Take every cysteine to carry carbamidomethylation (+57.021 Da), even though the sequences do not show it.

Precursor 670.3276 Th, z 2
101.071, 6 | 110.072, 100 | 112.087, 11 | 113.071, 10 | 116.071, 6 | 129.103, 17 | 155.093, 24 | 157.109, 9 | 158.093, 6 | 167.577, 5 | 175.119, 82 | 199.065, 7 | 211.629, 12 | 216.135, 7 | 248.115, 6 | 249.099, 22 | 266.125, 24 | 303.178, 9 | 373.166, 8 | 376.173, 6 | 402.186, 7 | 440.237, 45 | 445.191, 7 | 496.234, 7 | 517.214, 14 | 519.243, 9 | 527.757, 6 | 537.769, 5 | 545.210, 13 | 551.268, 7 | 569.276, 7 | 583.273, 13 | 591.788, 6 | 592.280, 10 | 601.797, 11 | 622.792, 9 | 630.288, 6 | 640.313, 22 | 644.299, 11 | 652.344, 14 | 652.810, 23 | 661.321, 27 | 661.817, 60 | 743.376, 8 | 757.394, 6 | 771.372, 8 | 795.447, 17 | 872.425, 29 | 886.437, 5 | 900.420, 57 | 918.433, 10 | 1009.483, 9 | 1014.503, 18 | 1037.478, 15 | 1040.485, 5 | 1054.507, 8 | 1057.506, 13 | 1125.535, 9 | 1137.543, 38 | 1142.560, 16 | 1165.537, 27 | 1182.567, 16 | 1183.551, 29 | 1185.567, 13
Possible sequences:
#1 HQQELLEHQR with a sodium ion in place of a proton (+21.982 Da) (unlocalised) (90%)
Species: Homo sapiens; Observed mass: 1338.641 Da
Fragment assignments:
| m/z | ion |
|---|---|
| 110.072 | H immonium |
| 175.119 | y1 |
| 661.817 | precursor-17^2 |
| 900.420 | b7 |
| 440.237 | y3 |
| 1137.543 | a9 |
| 872.425 | a7 |
| 661.321 | precursor-18^2 |
| 1165.537 | b9 |
| 266.125 | b2 |
| 249.099 | b2-17 |
| 795.447 | y6 |
| 1037.478 | b8 |
| 517.214 | a4 |
| 545.210 | b4 |
| 583.273 | b9^2 |
| 1185.567 | y9-17 |
| 1057.506 | y8-17 |
| 601.797 | y9^2 |
| 112.087 | R-17 immonium |
| 1009.483 | a8 |
| 303.178 | y2 |
| 519.243 | b8^2 |
| 157.109 | y1-18 |
| 771.372 | b6 |
| 569.276 | y4 |
| 551.268 | y4-18 |
| 158.093 | y1-17 |
| 248.115 | b2-18 |
| 101.071 | Q immonium |
| 376.173 | b3-18 |
| 537.769 | y8^2 |

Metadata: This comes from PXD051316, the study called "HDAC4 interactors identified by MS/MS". Origin (species): Homo sapiens. Lysates of SK-LMS-1 cells expressing HDAC4-GFP pulled down with GFP-Trap magnetic agarose, eluted in Laemmli buffer, SDS-PAGE, in-gel trypsin digestion, nano UHPLC-MS/MS Top20 DDA, MaxQuant search. Sample conditions: strain: SK-LMS-1; material: cell lysate; genotype: HDAC4-GFP expression; treatment: HDAC4-GFP pull-down (GFP-Trap beads); extract: immunoprecipitate, in-gel trypsin digest; method: nano LC-MS/MS, Top20 data-dependent acquisition. Protease: trypsin. Acquired with HCD fragmentation.